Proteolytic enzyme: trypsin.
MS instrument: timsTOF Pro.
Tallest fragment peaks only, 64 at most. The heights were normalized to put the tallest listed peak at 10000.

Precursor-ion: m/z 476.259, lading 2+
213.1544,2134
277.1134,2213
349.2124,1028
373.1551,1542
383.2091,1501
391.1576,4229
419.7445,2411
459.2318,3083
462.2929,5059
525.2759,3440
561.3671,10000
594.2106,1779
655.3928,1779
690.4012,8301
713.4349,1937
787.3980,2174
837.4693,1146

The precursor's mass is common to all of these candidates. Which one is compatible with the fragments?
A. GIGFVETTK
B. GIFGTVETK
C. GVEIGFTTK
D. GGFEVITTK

Option D, GGFEVITTK.

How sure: 99%
Ion assignments:
- 349.21: y3
- 373.16: b4-H2O
- 391.16: b4
- 462.29: y4
- 561.37: y5
- 690.40: y6
- 787.40: b8-H2O
- 837.47: y7